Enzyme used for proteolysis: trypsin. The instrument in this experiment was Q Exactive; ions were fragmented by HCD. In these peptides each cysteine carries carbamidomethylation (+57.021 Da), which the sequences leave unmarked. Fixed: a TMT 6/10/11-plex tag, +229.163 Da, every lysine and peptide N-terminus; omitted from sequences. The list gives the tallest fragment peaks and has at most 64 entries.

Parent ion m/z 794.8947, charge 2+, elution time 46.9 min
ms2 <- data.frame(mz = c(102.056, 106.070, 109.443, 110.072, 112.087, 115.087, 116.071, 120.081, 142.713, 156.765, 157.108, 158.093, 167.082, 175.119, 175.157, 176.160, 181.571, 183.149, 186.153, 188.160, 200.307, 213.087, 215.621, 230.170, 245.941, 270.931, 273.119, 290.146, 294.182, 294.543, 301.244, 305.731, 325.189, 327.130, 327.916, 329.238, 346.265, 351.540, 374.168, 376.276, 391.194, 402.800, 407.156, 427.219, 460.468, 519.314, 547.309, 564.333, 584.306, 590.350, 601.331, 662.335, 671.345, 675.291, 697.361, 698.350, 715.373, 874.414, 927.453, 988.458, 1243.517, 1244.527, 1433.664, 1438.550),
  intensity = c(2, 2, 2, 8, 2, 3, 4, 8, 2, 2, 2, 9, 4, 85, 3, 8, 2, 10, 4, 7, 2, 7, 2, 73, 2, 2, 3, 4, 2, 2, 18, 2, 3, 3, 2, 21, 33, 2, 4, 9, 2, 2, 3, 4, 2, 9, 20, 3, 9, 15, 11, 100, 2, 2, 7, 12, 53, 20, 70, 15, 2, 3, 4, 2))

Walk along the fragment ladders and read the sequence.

The precursor sits at m/z 794.8947 with charge 2+, so the neutral mass is 1587.775 Da.

The y ions, taken from the C-terminus, build up from water plus a proton (19.018):
y1 175.119: +156.101 = R
y2 290.146: +115.027 = D
y3 391.194: +101.048 = T
y5 601.331: +210.137 = a gap, perhaps L/I + P
y6 715.373: +114.042 = N
y8 927.453: +212.080 = a gap, perhaps D + P
Subtracting the last y ion from MH+: 661.33 = an unresolved gap

b ions in order from the N-terminus, measured from a proton (1.007):
b1 329.238: +328.231 = V with the terminal +229.16
b? 547.309: +218.071 = a gap, perhaps A + M(+15.99), or M + S
b? 662.335: +115.026 = D
b? 874.414: +212.079 = a gap, perhaps D + P
b? 988.458: +114.044 = N

These steps get as far as V(218.071 Da)D(212.079 Da)N(210.137 Da)TDR, leaving the gaps open.

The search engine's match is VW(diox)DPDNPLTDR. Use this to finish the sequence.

218.071 Da is W(diox), whose residues add up to 218.069.
212.079 Da is PD, whose residues add up to 212.080.
210.137 Da is PL, whose residues add up to 210.137.
Whole peptide: calculated 1587.773 Da, measured 1587.775.

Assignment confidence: fairly high
Ion assignments:
112.09 R-NH3 immonium
157.11 y1-H2O
158.09 y1-NH3
175.12 y1
213.09 internal DP
230.17 cleaved tag
273.12 y2-NH3
290.15 y2
301.24 a1
325.19 internal NPL
327.13 internal PDN
329.24 b1
374.17 y3-NH3
391.19 y3
427.22 internal PLTD
519.31 a2
547.31 b2
584.31 y5-NH3
601.33 y5
662.34 b3
697.36 y6-H2O
698.35 y6-NH3
715.37 y6
874.41 b5
927.45 y8
988.46 b6
1243.52 y10-NH3
1244.53 y10-NH3 isotope